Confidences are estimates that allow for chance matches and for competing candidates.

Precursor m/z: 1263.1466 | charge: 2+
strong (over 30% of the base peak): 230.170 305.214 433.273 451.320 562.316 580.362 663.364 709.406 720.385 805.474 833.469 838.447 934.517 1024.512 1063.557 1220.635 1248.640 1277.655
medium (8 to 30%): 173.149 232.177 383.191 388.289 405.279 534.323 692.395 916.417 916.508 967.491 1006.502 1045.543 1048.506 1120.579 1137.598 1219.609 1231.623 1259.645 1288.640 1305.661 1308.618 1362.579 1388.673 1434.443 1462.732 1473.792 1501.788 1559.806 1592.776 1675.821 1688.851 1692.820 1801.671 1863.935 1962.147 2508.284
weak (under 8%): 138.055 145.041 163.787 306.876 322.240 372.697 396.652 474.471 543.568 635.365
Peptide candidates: {"(tmtpro)-QETGITEGQGPVGEEEEK(tmtpro)": "99%"}
Molecular formula: C94[13C]14H175N23[15N]4O41; Theoretical neutral mass: 2524.2790 Da; Error: -0.1 ppm; Explained intensity: 78%; Bonds covered: 16 of 17; From protein: Density-regulated protein (Denr, Q9CQJ6); Position in protein: 76-93
Fragment matches:
- 451.320: y1
- 580.362: y2
- 709.406: y3
- 838.447: y4
- 967.491: y5
- 1024.512: y6
- 1220.635: y8
- 1277.655: y9
- 1462.732: y11
- 1692.820: y13
- 433.273: b1
- 562.316: b2
- 663.364: b3
- 720.385: b4
- 833.469: b5
- 934.517: b6
- 1063.557: b7
- 1120.579: b8
- 1248.640: b9
- 1305.661: b10
- 1501.788: b12
- 1006.502: y6-H2O
- 1259.645: y9-H2O
- 916.508: b6-H2O
- 1045.543: b7-H2O
- 1231.623: b9-NH3
- 1288.640: b10-NH3
- 405.279: a1
- 534.323: a2
- 635.365: a3
- 692.395: a4
- 805.474: a5
- 1473.792: a12
- 383.191: int(PVGE)
- 305.214: tag ion

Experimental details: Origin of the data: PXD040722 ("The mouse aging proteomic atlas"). The material is from Mus musculus. Conditions of this sample: strain: C57BL/6J; genotype: wild type; mixed in run: ages 6, 15, 24 and 30 months. Proteins were subjected to digestion with trypsin. The peptides were measured on Orbitrap Fusion Lumos.